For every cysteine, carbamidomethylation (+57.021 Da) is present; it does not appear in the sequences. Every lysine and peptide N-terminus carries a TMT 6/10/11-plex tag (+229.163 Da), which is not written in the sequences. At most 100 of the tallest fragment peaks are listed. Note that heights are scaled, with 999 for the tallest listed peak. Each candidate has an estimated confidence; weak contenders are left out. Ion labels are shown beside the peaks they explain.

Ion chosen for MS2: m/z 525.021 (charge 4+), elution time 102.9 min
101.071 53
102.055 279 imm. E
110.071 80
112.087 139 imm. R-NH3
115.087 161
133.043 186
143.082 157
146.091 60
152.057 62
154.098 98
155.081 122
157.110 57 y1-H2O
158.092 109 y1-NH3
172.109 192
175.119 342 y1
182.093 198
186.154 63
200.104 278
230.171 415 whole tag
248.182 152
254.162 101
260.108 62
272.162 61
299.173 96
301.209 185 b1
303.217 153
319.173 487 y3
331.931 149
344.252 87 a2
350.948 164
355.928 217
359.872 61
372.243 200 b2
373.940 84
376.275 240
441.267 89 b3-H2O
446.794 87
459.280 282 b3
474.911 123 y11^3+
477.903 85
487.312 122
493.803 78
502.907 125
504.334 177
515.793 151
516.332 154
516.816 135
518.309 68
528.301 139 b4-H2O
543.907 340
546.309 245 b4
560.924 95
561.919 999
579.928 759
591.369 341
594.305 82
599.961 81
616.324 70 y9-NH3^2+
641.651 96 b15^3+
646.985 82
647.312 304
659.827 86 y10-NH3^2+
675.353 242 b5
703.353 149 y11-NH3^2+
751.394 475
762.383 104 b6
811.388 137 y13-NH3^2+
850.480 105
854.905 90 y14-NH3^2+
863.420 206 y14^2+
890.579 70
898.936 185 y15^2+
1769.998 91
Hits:
- AASSESSGDREKDSGR | 99%
Modified residues: only the fixed ones | Calculated monoisotopic mass: 2096.0500 Da | Explained intensity: 36% | Cleavages seen: 8 of 15 | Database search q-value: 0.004 | Source protein: Splicing factor 3B subunit 2 (Sf3b2, Q3UJB0) | Protein's organism: Mus musculus | Observed mass: 2096.055 Da

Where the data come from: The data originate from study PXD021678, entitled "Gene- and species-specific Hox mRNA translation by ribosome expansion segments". Species of origin: Mus musculus. Sample details: strain: C3H/10T1/2; material: cell lysate; extract: 4xS1m aptamer RNA pulldown, RNase A eluate. Digestion: trypsin. Instrument: LTQ Orbitrap Elite (fragmentation by HCD).